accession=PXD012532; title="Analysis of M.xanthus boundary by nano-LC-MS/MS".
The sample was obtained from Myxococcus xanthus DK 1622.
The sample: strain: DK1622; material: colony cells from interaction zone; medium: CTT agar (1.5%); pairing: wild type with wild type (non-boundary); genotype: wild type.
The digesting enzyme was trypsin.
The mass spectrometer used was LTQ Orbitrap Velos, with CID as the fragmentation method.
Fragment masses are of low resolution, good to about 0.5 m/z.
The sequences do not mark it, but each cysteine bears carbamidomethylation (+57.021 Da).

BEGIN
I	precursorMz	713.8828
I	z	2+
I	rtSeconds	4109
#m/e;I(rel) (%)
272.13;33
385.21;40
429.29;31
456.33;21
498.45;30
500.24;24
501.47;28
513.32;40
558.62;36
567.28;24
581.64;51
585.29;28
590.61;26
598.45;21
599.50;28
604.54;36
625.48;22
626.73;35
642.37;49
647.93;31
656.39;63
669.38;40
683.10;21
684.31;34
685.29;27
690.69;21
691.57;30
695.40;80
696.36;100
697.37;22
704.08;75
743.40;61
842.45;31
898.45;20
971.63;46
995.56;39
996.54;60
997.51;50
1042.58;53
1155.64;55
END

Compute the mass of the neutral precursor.
Multiplying (m/z − 1.00728) by 2 gives a neutral mass of 1425.751 Da.

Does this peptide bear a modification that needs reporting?
The answer is no.

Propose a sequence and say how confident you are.
1) LGDVAEVTEGALPR (0.99)

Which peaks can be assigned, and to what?
272.13 y2, 385.21 b4 or y3, 456.33 y4 or b5, 513.32 y5, 567.28 b6-H2O, 585.29 b6, 642.37 y6, 684.31 b7, 743.40 y7, 842.45 y8, 971.63 y9, 1042.58 y10, 1155.64 b12

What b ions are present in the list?
b6, b7 and b12.

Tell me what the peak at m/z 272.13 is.
The annotation at m/z 272.13 is y2, which stands for the last 2 residues (PR), charge 1+.

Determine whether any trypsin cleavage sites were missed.
No site was missed.